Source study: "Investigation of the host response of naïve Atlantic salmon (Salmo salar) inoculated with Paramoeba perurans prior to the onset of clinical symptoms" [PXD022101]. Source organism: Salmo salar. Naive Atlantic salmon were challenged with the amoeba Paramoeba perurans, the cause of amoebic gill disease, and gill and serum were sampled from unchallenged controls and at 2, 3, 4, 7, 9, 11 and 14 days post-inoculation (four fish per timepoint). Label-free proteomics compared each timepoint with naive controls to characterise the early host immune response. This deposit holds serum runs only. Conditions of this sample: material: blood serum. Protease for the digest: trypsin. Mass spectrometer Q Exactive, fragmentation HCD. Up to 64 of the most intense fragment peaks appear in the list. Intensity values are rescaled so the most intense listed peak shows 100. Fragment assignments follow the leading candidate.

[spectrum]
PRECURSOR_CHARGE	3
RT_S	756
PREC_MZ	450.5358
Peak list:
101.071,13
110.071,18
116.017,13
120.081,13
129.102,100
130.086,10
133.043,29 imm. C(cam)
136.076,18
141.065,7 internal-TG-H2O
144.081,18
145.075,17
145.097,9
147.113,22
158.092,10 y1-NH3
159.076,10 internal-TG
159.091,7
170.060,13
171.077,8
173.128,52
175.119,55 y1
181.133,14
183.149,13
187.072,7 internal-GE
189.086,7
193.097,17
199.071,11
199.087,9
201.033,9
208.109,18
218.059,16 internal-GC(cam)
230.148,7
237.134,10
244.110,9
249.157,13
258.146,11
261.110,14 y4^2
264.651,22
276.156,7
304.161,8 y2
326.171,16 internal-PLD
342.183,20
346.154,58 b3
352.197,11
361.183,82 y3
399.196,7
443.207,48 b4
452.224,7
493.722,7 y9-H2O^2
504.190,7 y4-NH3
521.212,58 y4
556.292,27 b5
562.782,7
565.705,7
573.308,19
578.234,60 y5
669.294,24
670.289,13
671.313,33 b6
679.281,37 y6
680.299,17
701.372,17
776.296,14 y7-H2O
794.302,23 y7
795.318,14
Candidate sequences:
1. KGC(cam)PLDTGC(cam)GER: confident, 99%
Elemental formula: C52H88N18O20S2 | Error: -0.6 ppm | From protein: Complement component C7 (c7b, A0A1S3LH18) | Position in protein: 79-90 | Species: Salmo salar | Neutral mass: 1348.586 Da